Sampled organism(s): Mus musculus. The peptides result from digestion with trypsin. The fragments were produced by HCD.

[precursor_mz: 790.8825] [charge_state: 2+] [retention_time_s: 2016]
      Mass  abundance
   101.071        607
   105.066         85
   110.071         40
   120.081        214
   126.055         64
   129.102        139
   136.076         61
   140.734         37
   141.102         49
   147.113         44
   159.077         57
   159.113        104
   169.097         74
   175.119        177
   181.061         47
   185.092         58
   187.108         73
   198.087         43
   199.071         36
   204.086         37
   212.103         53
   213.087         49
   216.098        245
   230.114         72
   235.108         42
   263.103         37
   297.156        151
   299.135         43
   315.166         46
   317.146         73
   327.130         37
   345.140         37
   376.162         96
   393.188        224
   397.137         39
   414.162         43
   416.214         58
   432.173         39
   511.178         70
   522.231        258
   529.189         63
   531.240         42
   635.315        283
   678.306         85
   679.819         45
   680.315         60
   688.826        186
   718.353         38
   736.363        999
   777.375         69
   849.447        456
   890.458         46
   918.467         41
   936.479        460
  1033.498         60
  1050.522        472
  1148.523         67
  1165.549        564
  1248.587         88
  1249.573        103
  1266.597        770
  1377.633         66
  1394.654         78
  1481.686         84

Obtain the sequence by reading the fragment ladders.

The precursor has m/z 790.8825 and charge 2+, which gives a neutral mass of 1579.750 Da.

y ladder (C-terminus first), start = water + proton (19.018):
y1 175.119: +156.101 = R
y? 393.188: +218.069 = tentatively A + M(+15.99), or M + S, order unknown
y? 522.231: +129.043 = E
y? 635.315: +113.084 = L/I
y? 736.363: +101.048 = T
y? 849.447: +113.084 = L/I
y? 936.479: +87.032 = S
y? 1050.522: +114.043 = N
y? 1165.549: +115.027 = D
y? 1266.597: +101.048 = T
y? 1394.654: +128.057 = Q
y? 1481.686: +87.032 = S
From the final y ion to the whole peptide (MH+): 99.07 = V

b-ion series, N-terminus onward, starting at 1.007 (a proton):
b2 187.108: +186.101 = tentatively S + V, order unknown
b3 315.166: +128.058 = Q
b4 416.214: +101.048 = T
b5 531.240: +115.026 = D

So far the sequence reads VSQTDNSLTLE{218.069}R, with masses in place of the unread parts. Any L could be I.

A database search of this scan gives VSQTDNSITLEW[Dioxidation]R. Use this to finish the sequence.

The gap of 218.069 is W[Dioxidation], calculated 218.069.
The peptide's calculated mass is 1579.748 Da.

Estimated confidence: 0.90
Fragment annotation: 736.36 [y5], 1266.60 [y10], 101.07 [imm(Q)], 1165.55 [y9], 1050.52 [y8], 936.48 [y7], 849.45 [y6], 635.32 [y4], 522.23 [y3], 216.10 [internal SQ], 393.19 [y2], 688.83 [y11-H2O++], 175.12 [y1], 297.16 [b3-H2O], 159.11 [a2], 1249.57 [y10-NH3], 376.16 [y2-NH3], 1248.59 [y10-H2O], 1481.69 [y12], 1394.65 [y11], 169.10 [b2-H2O], 317.15 [internal SQT], 187.11 [b2], 230.11 [internal QT], 1148.52 [y9-NH3], 1377.63 [y11-NH3], 1033.50 [y8-NH3], 416.21 [b4], 212.10 [internal QT-H2O], 315.17 [b3], 198.09 [internal SQ-H2O], 299.14 [internal SQT-H2O], 531.24 [b5], 918.47 [y7-H2O], 432.17 [internal SQTD], 718.35 [y5-H2O], 345.14 [internal QTD], 327.13 [internal QTD-H2O]